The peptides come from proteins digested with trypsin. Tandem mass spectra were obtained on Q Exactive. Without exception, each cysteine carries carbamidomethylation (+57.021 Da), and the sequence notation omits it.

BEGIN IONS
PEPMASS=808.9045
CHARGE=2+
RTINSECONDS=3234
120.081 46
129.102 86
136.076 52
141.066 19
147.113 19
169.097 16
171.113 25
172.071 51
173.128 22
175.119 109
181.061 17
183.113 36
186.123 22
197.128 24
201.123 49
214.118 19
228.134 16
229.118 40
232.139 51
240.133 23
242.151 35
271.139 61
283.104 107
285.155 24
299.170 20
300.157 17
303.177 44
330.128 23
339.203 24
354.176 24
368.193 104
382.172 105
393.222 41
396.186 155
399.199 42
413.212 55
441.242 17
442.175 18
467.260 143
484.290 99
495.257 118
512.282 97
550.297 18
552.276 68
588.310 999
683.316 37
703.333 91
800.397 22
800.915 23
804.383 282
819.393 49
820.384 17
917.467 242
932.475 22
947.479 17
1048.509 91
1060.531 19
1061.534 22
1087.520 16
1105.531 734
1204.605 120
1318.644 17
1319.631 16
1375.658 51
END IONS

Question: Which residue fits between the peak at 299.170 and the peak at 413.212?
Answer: The peaks are 114.042 apart, matching asparagine (N) with residue mass 114.043.

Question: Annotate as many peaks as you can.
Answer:
| m/z | ion |
|---|---|
| 171.113 | int(GI) |
| 172.071 | int(GN) |
| 175.119 | y1 |
| 186.123 | int(NV-CO) |
| 214.118 | int(NV) |
| 228.134 | int(GIG) |
| 232.139 | y2 |
| 242.151 | b3 |
| 271.139 | int(GNV) |
| 285.155 | int(IGN) |
| 299.170 | b4 |
| 303.177 | y3 |
| 396.186 | b5-NH3 |
| 413.212 | b5 |
| 484.290 | a6 |
| 495.257 | b6-NH3 |
| 512.282 | b6 |
| 552.276 | b7-NH3 |
| 588.310 | y6 |
| 683.316 | b8-NH3 |
| 703.333 | y7 |
| 800.397 | precursor-NH3(2+) |
| 804.383 | y8 |
| 917.467 | y9 |
| 1048.509 | y10 |
| 1087.520 | y11-H2O |
| 1105.531 | y11 |
| 1204.605 | y12 |
| 1318.644 | y13 |
| 1375.658 | y14 |

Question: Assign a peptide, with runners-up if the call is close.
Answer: AGIGNVGMITDPSTAGR (secure, 99%)

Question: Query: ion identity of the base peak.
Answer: The signal at m/z 588.310 corresponds to y6, namely the last 6 residues (PSTAGR), charge 1+.

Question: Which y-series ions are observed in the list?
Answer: y1, y2, y3, y6, y7, y8, y9, y10, y11, y12, y13 and y14.